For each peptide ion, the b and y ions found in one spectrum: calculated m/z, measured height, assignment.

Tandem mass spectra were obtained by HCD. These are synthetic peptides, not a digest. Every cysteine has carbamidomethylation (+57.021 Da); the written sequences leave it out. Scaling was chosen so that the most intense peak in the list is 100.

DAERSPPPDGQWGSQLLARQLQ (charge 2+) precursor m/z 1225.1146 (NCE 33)
147.076(6) <y1>
260.160(3) <y2>
472.215(19) <b4>
559.247(27) <b5>
850.405(12) <b8>
897.468(7) <y16^2>
945.995(19) <y17^2>
965.432(100) <b9>
1031.509(6) <b19^2>
1067.561(17) <y19^2>
1095.538(3) <b20^2>
1113.637(4) <y10>
1132.083(4) <y20^2>
1152.080(7) <b21^2>
1167.601(45) <y21^2>
1484.797(34) <y13>

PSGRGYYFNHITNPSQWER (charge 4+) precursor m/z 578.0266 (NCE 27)
175.119(9) <y1>
185.092(3) <b2>
245.624(3) <y3^2>
304.162(8) <y2>
309.653(3) <y4^2>
393.849(16) <b10^3>
401.696(32) <y6^2>
431.544(6) <b11^3>
458.717(2) <y7^2>
464.719(1) <b8^2>
465.226(14) <b12^3>
490.241(47) <y3>
503.241(21) <b13^3>
521.741(7) <b9^2>
535.592(3) <b14^3>
564.602(4) <y13^3>
590.270(42) <b10^2>
618.299(73) <y4>
646.812(14) <b11^2>
697.336(17) <b12^2>
705.331(17) <y5>
709.005(1) <y17^3>
738.016(12) <y18^3>
754.357(100) <b13^2>
781.363(2) <b7>
802.384(23) <y6>
802.884(2) <b14^2>
846.400(5) <y13^2>
910.429(4) <b16^2>
916.427(9) <y7>
928.431(3) <b8>
1017.475(20) <y8>
1042.474(8) <b9>
1179.533(1) <b10>

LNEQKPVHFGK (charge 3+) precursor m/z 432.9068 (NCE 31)
147.113(55) <y1>
204.134(28) <y2>
228.134(26) <b2>
244.634(4) <y4^2>
342.695(14) <y6^2>
351.203(47) <y3>
357.177(10) <b3>
406.742(8) <y7^2>
470.772(7) <y8^2>
488.262(38) <y4>
535.293(16) <y9^2>
587.330(10) <y5>
592.315(83) <y10^2>
684.383(100) <y6>
812.478(18) <y7>
940.536(5) <y8>

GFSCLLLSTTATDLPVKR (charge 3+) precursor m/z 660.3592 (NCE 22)
175.119(1) <y1>
205.097(23) <b2>
292.129(11) <b3>
306.713(2) <y5^2>
414.751(1) <y7^2>
450.269(2) <y8^2>
452.160(4) <b4>
499.335(4) <y4>
500.793(3) <y9^2>
551.317(10) <y10^2>
565.244(11) <b5>
594.833(47) <y11^2>
612.419(3) <y5>
651.375(78) <y12^2>
678.328(10) <b6>
707.917(85) <y13^2>
727.446(2) <y6>
764.459(54) <y14^2>
791.412(5) <b7>
828.494(4) <y7>
844.474(48) <y15^2>
878.444(2) <b8>
887.990(100) <y16^2>
899.531(2) <y8>
979.492(1) <b9>
1000.579(2) <y9>
1101.626(1) <y10>
1188.658(2) <y11>
1301.742(1) <y12>

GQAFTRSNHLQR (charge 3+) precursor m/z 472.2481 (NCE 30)
175.119(4) <y1>
186.087(17) <b2>
257.124(6) <b3>
303.178(4) <y2>
416.262(5) <y3>
455.752(3) <y7^2>
506.276(13) <y8^2>
579.810(35) <y9^2>
615.329(100) <y10^2>
862.417(2) <b8>

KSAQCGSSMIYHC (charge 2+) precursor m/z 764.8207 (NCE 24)
179.048(16) <y1>
216.134(6) <b2>
287.171(4) <b3>
316.107(68) <y2>
415.230(4) <b4>
479.171(39) <y3>
525.739(5) <b10^2>
575.261(5) <b5>
592.255(8) <y4>
607.271(4) <b11^2>
621.739(3) <y10^2>
632.282(3) <b6>
675.800(100) <b12^2>
700.773(5) <y12^2>
719.314(11) <b7>
723.295(5) <y5>
810.327(7) <y6>
897.359(4) <y7>
937.387(7) <b9>
954.381(16) <y8>
1050.471(35) <b10>
1114.411(21) <y9>
1213.534(62) <b11>
1242.470(6) <y10>
1313.507(9) <y11>
1350.593(4) <b12>
1400.539(16) <y12>

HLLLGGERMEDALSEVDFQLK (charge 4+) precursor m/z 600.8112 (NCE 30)
147.113(17) <y1>
251.150(26) <b2>
260.197(10) <y2>
268.166(4) <y4^2>
364.234(10) <b3>
388.255(4) <y3>
477.318(7) <b4>
483.251(3) <y8^2>
508.261(4) <b14^3>
535.324(17) <y4>
568.798(4) <b10^2>
626.311(43) <b11^2>
650.351(52) <y5>
661.830(100) <b12^2>
718.372(25) <b13^2>
720.404(5) <b7>
749.419(37) <y6>
761.888(11) <b14^2>
826.409(11) <b15^2>
878.462(14) <y7>
965.494(23) <y8>

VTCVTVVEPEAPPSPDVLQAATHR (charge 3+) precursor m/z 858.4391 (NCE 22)
175.119(1) <y1>
201.123(5) <b2>
361.154(13) <b3>
413.226(1) <y3>
460.222(9) <b4>
554.299(1) <y10^2>
555.300(1) <y5>
561.270(6) <b5>
660.339(8) <b6>
683.358(1) <y6>
694.868(33) <y13^2>
730.386(6) <y14^2>
759.407(6) <b7>
794.908(2) <y15^2>
796.442(1) <y7>
843.434(100) <y16^2>
888.450(7) <b8>
907.955(37) <y17^2>
957.489(46) <y18^2>
1007.024(12) <y19^2>
1057.547(22) <y20^2>
1107.082(5) <y21^2>
1107.591(9) <y10>
1185.582(2) <b11>
1187.097(6) <y22^2>
1291.675(1) <y12>
1388.728(5) <y13>

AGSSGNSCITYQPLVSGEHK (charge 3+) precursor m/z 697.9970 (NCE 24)
129.066(5) <b2>
147.113(8) <y1>
216.098(7) <b3>
284.172(4) <y2>
303.130(5) <b4>
433.740(46) <y8^2>
470.236(10) <y4>
557.268(21) <y5>
579.301(6) <y10^2>
629.825(4) <y11^2>
656.336(21) <y6>
766.382(11) <y13^2>
769.420(10) <y7>
809.898(14) <y14^2>
866.473(100) <y8>
866.920(11) <y15^2>
895.431(15) <y16^2>
935.389(16) <b10>
938.947(10) <y17^2>
982.463(8) <y18^2>
1157.595(5) <y10>
1226.511(8) <b12>

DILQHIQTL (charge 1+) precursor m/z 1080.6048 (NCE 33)
132.102(1) <y1>
229.118(17) <b2>
342.202(18) <b3>
470.261(17) <b4>
474.292(2) <y4>
607.320(100) <b5>
611.351(31) <y5>
720.404(48) <b6>
739.410(4) <y6>
848.462(21) <b7>
852.494(3) <y7>
949.510(7) <b8>
965.578(2) <y8>